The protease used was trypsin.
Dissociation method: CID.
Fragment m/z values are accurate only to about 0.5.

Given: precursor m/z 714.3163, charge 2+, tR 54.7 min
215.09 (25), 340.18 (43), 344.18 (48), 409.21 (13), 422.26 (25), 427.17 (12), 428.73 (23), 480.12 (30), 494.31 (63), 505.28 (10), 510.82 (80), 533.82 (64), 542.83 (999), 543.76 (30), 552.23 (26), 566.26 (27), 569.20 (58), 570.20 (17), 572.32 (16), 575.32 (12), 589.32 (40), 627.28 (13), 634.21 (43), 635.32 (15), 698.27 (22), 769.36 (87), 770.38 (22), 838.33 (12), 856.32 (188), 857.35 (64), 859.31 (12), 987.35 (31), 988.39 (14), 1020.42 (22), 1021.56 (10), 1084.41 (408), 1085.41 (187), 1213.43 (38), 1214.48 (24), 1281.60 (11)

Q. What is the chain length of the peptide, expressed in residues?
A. 12 residues long.

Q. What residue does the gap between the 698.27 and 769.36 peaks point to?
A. The separation is 71.09, consistent with alanine (A) at residue mass 71.04.

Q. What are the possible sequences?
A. TLEPMSAEM(ox)M(ox)QK, 99%

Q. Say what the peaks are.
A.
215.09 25 b2
340.18 43 unassigned
344.18 48 b3
409.21 13 unassigned
422.26 25 y3
427.17 12 unassigned
428.73 23 y7^2
480.12 30 unassigned
494.31 63 y8^2
505.28 10 unassigned
510.82 80 unassigned
533.82 64 y9-H2O^2
542.83 999 y9^2
543.76 30 unassigned
552.23 26 y4-NH3
566.26 27 unassigned
569.20 58 y4
570.20 17 y4 13C
572.32 16 unassigned
575.32 12 unassigned
589.32 40 unassigned
627.28 13 unassigned
634.21 43 unassigned
635.32 15 unassigned
698.27 22 y5
769.36 87 y6
770.38 22 y6 13C
838.33 12 y7-H2O
856.32 188 y7
857.35 64 y7 13C
859.31 12 b8
987.35 31 y8
988.39 14 unassigned
1020.42 22 unassigned
1021.56 10 unassigned
1084.41 408 y9
1085.41 187 y9 13C
1213.43 38 y10
1214.48 24 y10 13C
1281.60 11 unassigned

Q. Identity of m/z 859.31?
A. The peak at m/z 859.31 is b8: the first 8 residues (TLEPMSAE), charge 1+.